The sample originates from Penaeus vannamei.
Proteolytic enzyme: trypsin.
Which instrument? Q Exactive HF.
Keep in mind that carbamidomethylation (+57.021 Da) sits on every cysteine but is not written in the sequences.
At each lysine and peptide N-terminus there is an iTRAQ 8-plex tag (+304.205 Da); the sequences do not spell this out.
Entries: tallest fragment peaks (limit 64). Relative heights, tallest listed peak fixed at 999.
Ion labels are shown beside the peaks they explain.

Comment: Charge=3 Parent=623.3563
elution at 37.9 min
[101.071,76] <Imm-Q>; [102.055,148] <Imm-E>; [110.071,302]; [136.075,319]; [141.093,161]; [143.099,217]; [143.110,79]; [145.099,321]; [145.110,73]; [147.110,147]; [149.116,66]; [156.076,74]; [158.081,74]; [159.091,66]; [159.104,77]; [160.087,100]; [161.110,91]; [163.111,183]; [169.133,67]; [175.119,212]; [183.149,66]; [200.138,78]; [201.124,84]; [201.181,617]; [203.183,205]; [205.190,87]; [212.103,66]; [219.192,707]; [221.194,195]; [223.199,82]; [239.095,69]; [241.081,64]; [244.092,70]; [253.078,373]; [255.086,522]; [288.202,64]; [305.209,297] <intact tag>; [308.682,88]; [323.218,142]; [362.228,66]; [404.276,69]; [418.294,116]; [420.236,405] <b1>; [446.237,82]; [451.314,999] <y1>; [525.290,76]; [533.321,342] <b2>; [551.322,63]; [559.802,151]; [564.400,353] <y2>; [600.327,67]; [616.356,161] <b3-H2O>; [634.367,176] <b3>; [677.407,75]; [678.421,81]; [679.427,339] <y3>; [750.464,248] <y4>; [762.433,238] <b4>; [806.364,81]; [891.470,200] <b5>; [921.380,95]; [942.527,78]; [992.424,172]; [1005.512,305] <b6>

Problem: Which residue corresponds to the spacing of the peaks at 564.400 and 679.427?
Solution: Spacing 115.027 -> aspartate (D), residue mass 115.027.

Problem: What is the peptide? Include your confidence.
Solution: DITQENLADIK
Certainty: 0.99